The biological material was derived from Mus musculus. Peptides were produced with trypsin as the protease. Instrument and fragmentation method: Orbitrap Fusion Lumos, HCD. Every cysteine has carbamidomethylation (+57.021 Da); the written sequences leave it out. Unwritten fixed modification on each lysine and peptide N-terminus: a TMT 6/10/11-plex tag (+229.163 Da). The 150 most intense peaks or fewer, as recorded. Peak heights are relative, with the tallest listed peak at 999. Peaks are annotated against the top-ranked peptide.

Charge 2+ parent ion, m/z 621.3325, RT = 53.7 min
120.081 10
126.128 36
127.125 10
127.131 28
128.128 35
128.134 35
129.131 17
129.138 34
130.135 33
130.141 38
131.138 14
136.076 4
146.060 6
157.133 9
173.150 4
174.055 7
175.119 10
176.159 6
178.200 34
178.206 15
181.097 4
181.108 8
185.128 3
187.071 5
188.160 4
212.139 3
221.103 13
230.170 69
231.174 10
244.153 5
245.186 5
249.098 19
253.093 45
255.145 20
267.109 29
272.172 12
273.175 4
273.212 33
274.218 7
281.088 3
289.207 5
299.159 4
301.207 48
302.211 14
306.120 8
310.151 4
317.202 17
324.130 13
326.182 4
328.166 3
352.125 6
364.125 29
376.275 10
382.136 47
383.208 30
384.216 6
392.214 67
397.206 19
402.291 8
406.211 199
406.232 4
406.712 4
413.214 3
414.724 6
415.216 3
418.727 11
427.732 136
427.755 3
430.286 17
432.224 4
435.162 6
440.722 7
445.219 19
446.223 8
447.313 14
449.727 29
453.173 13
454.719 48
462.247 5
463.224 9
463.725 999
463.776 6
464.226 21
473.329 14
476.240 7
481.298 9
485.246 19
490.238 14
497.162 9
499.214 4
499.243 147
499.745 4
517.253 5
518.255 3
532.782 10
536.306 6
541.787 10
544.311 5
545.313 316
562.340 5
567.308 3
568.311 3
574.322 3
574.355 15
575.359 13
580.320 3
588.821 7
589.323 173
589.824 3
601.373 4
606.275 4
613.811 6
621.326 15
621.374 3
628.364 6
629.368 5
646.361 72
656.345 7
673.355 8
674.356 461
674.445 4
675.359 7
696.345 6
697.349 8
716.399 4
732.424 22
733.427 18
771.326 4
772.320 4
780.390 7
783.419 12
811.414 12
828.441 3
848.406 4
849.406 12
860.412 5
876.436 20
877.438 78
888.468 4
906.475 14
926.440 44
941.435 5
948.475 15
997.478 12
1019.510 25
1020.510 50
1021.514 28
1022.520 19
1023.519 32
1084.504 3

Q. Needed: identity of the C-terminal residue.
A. Leucine or isoleucine, written L/I.

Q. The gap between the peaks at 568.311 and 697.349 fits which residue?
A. Gap of 129.038 observed, consistent with residue mass 129.043 for glutamate (E).

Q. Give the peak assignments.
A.
y2+ +II 245.186
y5+ +HDA 568.311
y6+ +E 697.349
b1+ +S 317.202
b2+ +I 430.286
b3+ +D 545.313
b4+ +E 674.356
b5+ +H 811.414
b5++ 406.211
b6+ +D 926.440
b6++ 463.725
b7+ +A 997.478
b7++ 499.243
b4-H2O+ 656.345
b5-H2O++ 397.206
b6-H2O++ 454.719
b7-H2O++ 490.238
a1+ 289.207
a2+ 402.291
a4+ 646.361
a5+ 783.419
int(AI-CO) 157.133
int(AI) 185.128
int(DA) 187.071
int(EH-H2O) 249.098
int(HD) 253.093
int(EH) 267.109
int(HDA) 324.130
int(DEH-H2O) 364.125
int(DEH) 382.136
int(EHDA) 453.173
int(DEHD) 497.162
whole tag 230.170
tag reporter 126.128
tag reporter 127.125
tag reporter 127.131
tag reporter 128.128
tag reporter 128.134
tag reporter 129.131
tag reporter 129.138
tag reporter 130.135
tag reporter 130.141
tag reporter 131.138
whole tag iso1 231.174
b5++ iso1 406.712
b6++ iso1 464.226
b7++ iso1 499.745
b4+ iso1 675.359

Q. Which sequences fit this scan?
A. SIDEHDAII, 98%

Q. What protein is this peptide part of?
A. Porimin (Tmem123, Q91Z22), residues 187 to 195.

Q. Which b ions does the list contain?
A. b1, b2, b3, b4, b5, b6 and b7.